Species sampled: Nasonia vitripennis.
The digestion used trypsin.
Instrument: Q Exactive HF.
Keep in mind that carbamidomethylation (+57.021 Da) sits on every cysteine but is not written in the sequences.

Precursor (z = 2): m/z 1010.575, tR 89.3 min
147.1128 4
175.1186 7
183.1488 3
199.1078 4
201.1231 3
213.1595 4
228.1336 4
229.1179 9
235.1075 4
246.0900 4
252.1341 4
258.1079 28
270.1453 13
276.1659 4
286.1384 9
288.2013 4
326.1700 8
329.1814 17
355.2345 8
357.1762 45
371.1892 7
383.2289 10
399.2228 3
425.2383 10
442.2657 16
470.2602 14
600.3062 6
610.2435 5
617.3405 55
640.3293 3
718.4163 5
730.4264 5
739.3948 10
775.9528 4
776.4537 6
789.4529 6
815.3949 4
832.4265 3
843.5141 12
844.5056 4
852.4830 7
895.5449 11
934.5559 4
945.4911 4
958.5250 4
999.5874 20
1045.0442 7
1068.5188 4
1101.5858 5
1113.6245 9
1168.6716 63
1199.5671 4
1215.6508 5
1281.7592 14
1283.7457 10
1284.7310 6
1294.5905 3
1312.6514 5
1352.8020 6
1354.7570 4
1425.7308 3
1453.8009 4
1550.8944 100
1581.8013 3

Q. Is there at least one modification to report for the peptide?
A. No, none to report.

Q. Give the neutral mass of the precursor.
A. Neutral mass: 2019.135 Da; formula: (m/z − 1.00728) × 2.

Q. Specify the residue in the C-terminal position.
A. That is arginine (R).

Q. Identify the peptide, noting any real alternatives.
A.
#1 AGEVIPTALPLDLIPPTFR (confidence 99%)

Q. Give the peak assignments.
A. 175.1186 (y1) | 199.1078 (PT internal) | 201.1231 (EV-CO internal) | 213.1595 (VI internal) | 229.1179 (EV internal) | 252.1341 (PTA-H2O internal) | 258.1079 (b3) | 270.1453 (PTA internal) | 286.1384 (GEV internal) | 326.1700 (PLD internal) | 329.1814 (a4) | 357.1762 (b4) | 383.2289 (IPTA internal) | 399.2228 (GEVI internal) | 442.2657 (a5) | 470.2602 (b5) | 600.3062 (y5-NH3) | 617.3405 (y5) | 718.4163 (y13-H2O++) | 730.4264 (y6) | 739.3948 (b8) | 775.9528 (y14++) | 776.4537 (y14++ isotope) | 843.5141 (y7) | 852.4830 (b9) | 958.5250 (y8) | 1168.6716 (y10) | 1281.7592 (y11) | 1352.8020 (y12) | 1550.8944 (y14)

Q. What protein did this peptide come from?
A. Intersectin-1 (A0A7M7QKQ7), residues 501 to 519; the same sequence is also encoded elsewhere (other genes: 16).

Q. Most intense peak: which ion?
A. m/z 1550.8944 represents y14, namely the last 14 residues (PTALPLDLIPPTFR), charge 1+.